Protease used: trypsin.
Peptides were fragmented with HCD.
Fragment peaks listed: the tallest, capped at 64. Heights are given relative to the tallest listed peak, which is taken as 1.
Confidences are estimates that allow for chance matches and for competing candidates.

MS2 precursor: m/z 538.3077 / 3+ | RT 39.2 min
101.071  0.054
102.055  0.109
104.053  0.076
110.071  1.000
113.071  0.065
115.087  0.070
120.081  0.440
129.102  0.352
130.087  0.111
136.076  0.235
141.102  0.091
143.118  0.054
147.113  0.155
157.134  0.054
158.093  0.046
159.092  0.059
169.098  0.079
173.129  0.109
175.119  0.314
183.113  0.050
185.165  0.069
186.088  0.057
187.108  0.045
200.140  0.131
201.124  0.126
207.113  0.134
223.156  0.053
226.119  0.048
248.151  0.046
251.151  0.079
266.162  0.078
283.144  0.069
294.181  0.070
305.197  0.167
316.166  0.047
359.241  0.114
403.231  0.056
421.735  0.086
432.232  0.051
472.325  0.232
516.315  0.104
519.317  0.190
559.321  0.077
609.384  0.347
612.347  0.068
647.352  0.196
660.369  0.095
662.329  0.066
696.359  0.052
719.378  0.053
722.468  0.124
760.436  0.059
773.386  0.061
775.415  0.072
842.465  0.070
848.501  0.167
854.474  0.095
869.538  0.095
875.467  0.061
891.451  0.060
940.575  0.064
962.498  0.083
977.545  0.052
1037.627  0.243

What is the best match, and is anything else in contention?
HKFYPAFIHILAR
Confidence: confident, 98%
Not ruled out: none found

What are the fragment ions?
110.071	imm(H)
120.081	imm(F)
136.076	imm(Y)
141.102	internal-PA-CO
158.093	y1-NH3
169.098	internal-PA
175.119	y1
223.156	internal-IH-CO
248.151	b2-H2O
251.151	internal-IH
266.162	b2
305.197	y5^2
316.166	internal-PAF
359.241	y3
472.325	y4
519.317	y9^2
609.384	y5
722.468	y6
869.538	y7
891.451	b7
940.575	y8
1037.627	y9
Probably co-isolated: ISDIPEFVR/2 at m/z 538.29, with b2 201.124, y5 647.352, y6 760.436, y7 875.467, y8 962.498